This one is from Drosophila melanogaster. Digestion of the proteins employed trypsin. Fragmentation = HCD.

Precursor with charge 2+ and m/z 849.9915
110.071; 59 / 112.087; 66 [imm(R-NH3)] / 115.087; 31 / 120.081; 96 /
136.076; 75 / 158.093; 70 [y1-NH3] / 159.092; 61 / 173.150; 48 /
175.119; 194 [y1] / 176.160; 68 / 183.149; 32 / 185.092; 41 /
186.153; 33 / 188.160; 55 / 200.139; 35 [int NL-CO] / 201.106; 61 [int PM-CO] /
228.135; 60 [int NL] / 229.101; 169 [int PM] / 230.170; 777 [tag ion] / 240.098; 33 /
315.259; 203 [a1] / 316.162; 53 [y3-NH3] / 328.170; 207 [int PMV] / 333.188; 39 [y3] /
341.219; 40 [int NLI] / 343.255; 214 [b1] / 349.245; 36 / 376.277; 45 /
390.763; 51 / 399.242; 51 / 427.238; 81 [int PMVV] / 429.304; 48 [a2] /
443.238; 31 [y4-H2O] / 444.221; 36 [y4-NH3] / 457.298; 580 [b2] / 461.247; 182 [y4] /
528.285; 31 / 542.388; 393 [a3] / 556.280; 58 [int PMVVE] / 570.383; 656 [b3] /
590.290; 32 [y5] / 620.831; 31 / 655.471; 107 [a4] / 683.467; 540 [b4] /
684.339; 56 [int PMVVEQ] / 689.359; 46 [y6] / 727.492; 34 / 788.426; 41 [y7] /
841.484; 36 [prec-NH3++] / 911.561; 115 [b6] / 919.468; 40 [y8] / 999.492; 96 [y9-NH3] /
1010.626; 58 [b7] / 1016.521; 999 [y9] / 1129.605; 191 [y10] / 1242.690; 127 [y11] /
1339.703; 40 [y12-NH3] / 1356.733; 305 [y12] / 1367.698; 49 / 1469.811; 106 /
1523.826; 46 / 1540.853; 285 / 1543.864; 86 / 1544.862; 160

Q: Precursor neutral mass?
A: 1697.968 Da; that is (m/z − 1.00728) times 2.

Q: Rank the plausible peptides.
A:
1. [+229.1629]-INLIPMVVEQTGR	0.99

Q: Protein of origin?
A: ATP-dependent Clp protease proteolytic subunit (CG5045, A0AN48), residues 27 to 39 (other genes whose proteins hold it: 1).

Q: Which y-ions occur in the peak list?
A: y1, y3, y4, y5, y6, y7, y8, y9, y10, y11 and y12.